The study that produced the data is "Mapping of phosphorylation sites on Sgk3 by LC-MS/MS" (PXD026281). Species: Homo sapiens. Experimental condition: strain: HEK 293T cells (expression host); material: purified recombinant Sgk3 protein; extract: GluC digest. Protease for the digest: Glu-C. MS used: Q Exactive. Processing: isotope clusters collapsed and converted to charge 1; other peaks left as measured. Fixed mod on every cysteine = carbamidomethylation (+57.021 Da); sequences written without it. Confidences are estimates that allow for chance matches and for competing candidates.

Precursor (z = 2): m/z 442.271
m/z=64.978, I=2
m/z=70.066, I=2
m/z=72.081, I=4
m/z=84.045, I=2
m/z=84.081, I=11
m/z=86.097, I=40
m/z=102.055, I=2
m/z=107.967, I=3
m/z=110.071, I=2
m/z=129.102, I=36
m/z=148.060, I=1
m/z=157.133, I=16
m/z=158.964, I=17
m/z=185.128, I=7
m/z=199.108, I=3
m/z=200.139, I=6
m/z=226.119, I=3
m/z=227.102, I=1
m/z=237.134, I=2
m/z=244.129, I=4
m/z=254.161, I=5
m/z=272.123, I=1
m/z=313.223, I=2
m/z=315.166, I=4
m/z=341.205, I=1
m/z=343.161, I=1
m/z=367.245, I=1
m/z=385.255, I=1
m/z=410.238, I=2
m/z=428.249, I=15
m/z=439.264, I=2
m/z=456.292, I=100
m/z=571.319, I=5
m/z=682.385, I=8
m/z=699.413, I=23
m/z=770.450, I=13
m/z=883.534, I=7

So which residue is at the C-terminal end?
The residue is alanine (A).

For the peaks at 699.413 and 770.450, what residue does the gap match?
Observed 71.037, residue mass 71.037, matched to alanine (A).

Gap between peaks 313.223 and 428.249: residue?
The spacing of 115.026 matches aspartate (D), whose residue mass is 115.027.

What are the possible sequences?
LAKDPRIA
Conf.: 0.99

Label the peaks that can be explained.
70.066 [Imm-P], 84.081 [Imm-K-NH3], 86.097 [Imm-L/I], 157.133 [a2], 185.128 [b2], 200.139 [internal-AK], 244.129 [internal-KD], 254.161 [internal-PR], 313.223 [b3], 315.166 [internal-AKD], 341.205 [b6²⁺], 367.245 [internal-PRI], 410.238 [b4-H2O], 428.249 [b4], 439.264 [y4-NH3], 456.292 [y4], 571.319 [y5], 682.385 [y6-NH3], 699.413 [y6], 770.450 [y7], 883.534 [p]